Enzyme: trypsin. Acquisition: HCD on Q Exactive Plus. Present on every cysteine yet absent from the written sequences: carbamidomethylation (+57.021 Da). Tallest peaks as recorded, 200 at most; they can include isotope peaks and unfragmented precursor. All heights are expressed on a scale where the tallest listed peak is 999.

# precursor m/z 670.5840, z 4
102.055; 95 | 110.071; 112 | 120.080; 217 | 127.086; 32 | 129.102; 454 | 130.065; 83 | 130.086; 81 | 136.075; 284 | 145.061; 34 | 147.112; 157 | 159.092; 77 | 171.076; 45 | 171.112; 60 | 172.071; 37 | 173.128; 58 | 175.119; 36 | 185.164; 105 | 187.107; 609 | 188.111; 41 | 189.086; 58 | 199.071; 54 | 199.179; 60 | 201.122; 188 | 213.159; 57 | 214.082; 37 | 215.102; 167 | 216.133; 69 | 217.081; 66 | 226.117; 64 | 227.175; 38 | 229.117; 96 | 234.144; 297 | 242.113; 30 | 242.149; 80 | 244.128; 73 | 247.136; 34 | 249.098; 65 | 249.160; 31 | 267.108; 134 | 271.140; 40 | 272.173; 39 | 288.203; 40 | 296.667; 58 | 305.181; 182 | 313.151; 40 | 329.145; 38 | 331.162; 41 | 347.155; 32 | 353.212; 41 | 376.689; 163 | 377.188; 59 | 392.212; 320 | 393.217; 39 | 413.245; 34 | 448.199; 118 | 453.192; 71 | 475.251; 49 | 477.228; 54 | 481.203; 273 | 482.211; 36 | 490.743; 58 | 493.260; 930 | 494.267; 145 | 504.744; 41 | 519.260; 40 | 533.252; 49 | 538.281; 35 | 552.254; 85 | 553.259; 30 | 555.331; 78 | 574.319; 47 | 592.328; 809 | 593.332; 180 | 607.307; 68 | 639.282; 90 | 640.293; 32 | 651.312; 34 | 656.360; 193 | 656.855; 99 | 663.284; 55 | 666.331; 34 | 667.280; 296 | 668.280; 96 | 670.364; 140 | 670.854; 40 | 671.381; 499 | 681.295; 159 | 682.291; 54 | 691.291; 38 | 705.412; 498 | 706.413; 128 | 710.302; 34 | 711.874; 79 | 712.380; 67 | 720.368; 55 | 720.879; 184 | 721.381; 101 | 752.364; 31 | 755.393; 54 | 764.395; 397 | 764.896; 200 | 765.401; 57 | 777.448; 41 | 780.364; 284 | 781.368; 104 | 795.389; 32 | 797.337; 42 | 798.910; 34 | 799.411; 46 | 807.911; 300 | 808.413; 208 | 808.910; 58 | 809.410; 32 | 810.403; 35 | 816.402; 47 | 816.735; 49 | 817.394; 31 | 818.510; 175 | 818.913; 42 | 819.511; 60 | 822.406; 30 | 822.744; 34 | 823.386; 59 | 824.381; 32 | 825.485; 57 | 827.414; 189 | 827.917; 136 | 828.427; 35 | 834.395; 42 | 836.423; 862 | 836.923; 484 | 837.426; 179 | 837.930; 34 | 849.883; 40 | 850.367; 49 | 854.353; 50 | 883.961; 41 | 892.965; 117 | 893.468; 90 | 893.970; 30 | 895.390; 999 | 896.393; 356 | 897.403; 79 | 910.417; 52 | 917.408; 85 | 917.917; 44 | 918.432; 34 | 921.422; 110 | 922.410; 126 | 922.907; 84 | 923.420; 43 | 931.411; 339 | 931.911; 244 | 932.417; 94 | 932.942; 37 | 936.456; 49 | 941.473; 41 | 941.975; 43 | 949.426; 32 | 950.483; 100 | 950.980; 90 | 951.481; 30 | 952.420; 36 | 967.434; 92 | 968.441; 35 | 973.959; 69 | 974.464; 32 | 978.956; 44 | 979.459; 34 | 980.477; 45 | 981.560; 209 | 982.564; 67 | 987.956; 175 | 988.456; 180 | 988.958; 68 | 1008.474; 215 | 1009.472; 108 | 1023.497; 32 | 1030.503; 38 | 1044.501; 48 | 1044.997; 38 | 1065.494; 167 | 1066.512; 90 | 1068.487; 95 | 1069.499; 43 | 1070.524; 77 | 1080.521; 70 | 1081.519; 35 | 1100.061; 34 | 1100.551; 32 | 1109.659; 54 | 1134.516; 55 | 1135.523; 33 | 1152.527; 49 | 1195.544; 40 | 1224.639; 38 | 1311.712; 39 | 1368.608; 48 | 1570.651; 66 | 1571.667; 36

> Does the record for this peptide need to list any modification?
No.

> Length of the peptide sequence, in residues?
Its length is 24 residues.

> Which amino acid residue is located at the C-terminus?
K, that is, lysine.

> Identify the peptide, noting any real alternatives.
DVEHWLDLGSSESDKYLLVTSASK
Match confidence: very high

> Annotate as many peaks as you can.
m/z 147.112: y1+
m/z 234.144: y2+
m/z 305.181: y3+
m/z 392.212: y4+
m/z 493.260: y5+
m/z 247.136: y5++
m/z 592.328: y6+
m/z 296.667: y6++
m/z 705.412: y7+
m/z 353.212: y7++
m/z 981.560: y9+
m/z 1109.659: y10+
m/z 555.331: y10++
m/z 1311.712: y12+
m/z 656.360: y12++
m/z 720.879: y13++
m/z 764.395: y14++
m/z 807.911: y15++
m/z 836.423: y16++
m/z 892.965: y17++
m/z 950.483: y18++
m/z 1100.061: y20++
m/z 822.406: y22+++
m/z 215.102: b2+
m/z 481.203: b4+
m/z 667.280: b5+
m/z 780.364: b6+
m/z 895.390: b7+
m/z 448.199: b7++
m/z 1008.474: b8+
m/z 504.744: b8++
m/z 1065.494: b9+
m/z 533.252: b9++
m/z 1152.527: b10+
m/z 1368.608: b12+
m/z 1570.651: b14+
m/z 849.883: b15++
m/z 931.411: b16++
m/z 987.956: b17++
m/z 1044.501: b18++
m/z 129.102: y1-H2O+
m/z 130.086: y1-NH3+
m/z 216.133: y2-H2O+
m/z 475.251: y5-H2O+
m/z 574.319: y6-H2O+
m/z 711.874: y13-H2O++
m/z 755.393: y14-H2O++
m/z 798.910: y15-H2O++
m/z 827.414: y16-H2O++
m/z 883.961: y17-H2O++
m/z 941.473: y18-H2O++
m/z 1134.516: b10-H2O+
m/z 922.410: b16-H2O++
m/z 978.956: b17-H2O++
m/z 187.107: a2+
m/z 639.282: a5+
m/z 980.477: a8+
m/z 666.331: p-NH3++++
m/z 145.061: internal GS
m/z 171.076: internal TS-H2O
m/z 171.112: internal LG
m/z 173.128: internal VT-CO
m/z 185.164: internal LV-CO
m/z 189.086: internal TS
m/z 199.071: internal SE-H2O
m/z 199.179: internal LL-CO
m/z 201.122: internal VT
m/z 213.159: internal LV
m/z 217.081: internal SE
m/z 227.175: internal LL
m/z 229.117: internal VE
m/z 244.128: internal DK
m/z 249.098: internal EH-H2O
m/z 267.108: internal EH
m/z 313.151: internal SDK-H2O
m/z 331.162: internal SDK
m/z 347.155: internal TSAS
m/z 552.254: internal VEHW
m/z 102.055: Imm-E
m/z 110.071: Imm-H
m/z 136.075: Imm-Y
m/z 159.092: Imm-W
m/z 188.111: a2+ isotope
m/z 393.217: y4+ isotope
m/z 494.267: y5+ isotope
m/z 553.259: internal VEHW isotope
m/z 593.332: y6+ isotope
m/z 656.855: y12++ isotope
m/z 668.280: b5+ isotope
m/z 706.413: y7+ isotope
m/z 712.380: y13-H2O++ isotope
m/z 721.381: y13++ isotope
m/z 764.896: y14++ isotope
m/z 765.401: y14++ 2nd isotope
m/z 781.368: b6+ isotope
m/z 799.411: y15-H2O++ isotope
m/z 808.413: y15++ isotope
m/z 808.910: y15++ 2nd isotope
m/z 809.410: y15++ 3rd isotope
m/z 822.744: y22+++ isotope
m/z 827.917: y16-H2O++ isotope
m/z 836.923: y16++ isotope
m/z 837.426: y16++ 2nd isotope
m/z 837.930: y16++ 3rd isotope
m/z 893.468: y17++ isotope
m/z 893.970: y17++ 2nd isotope
m/z 896.393: b7+ isotope
m/z 897.403: b7+ 2nd isotope
m/z 922.907: b16-H2O++ isotope
m/z 931.911: b16++ isotope
m/z 932.417: b16++ 2nd isotope
m/z 941.975: y18-H2O++ isotope
m/z 950.980: y18++ isotope
m/z 951.481: y18++ 2nd isotope
m/z 979.459: b17-H2O++ isotope
m/z 982.564: y9+ isotope
m/z 988.456: b17++ isotope
m/z 988.958: b17++ 2nd isotope
m/z 1009.472: b8+ isotope
m/z 1044.997: b18++ isotope
m/z 1135.523: b10-H2O+ isotope
m/z 1571.667: b14+ isotope